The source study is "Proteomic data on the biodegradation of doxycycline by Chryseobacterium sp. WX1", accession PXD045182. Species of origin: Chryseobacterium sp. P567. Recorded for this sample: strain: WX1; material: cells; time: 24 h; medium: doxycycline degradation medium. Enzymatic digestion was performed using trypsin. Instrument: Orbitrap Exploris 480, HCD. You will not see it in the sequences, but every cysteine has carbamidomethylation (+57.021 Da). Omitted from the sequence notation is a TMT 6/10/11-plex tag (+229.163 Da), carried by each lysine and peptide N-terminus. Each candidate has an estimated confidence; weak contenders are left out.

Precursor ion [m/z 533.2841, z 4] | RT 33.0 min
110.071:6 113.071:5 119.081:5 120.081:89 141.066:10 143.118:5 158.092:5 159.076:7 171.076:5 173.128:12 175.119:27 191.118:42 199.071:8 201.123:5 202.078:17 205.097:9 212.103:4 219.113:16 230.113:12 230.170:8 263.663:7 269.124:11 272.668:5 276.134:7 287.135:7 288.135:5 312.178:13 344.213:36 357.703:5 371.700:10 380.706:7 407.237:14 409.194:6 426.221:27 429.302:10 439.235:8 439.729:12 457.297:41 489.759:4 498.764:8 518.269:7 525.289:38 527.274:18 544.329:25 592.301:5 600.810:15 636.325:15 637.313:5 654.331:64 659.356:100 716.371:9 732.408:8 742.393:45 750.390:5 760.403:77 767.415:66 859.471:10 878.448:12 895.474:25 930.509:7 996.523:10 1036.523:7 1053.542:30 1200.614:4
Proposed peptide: NLSDTVAFGTQLEVNHR (0.99)
Error: +0.2 ppm
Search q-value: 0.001
Measured neutral mass: 2129.107 Da
Order taken from the database: none
Peak identities:
110.071 imm(H)
120.081 imm(F)
141.066 int. GT-H2O
158.092 y1-NH3
159.076 int. GT
173.128 int. LS-CO
175.119 y1
191.118 int. AF-CO
201.123 int. LS
205.097 int. FG
212.103 int. TQ-H2O
219.113 int. AF
230.113 int. TQ
230.170 intact tag
269.124 int. GTQ-H2O
276.134 int. AFG
287.135 int. GTQ
312.178 y2
344.213 b1
409.194 y3-NH3
426.221 y3
429.302 a2
439.235 y7-H2O(2+)
439.729 y7-NH3(2+)
457.297 b2
489.759 y8-H2O(2+)
498.764 y8(2+)
518.269 y9-H2O(2+)
525.289 y4
527.274 y9(2+)
544.329 b3
592.301 y10-NH3(2+)
600.810 y10(2+)
636.325 y11(2+)
654.331 y5
659.356 b4
732.408 a5
742.393 b5-H2O
750.390 y6-NH3
760.403 b5
767.415 y6
859.471 b6
878.448 y7-NH3
895.474 y7
930.509 b7
996.523 y8
1036.523 y9-NH3
1053.542 y9
1200.614 y10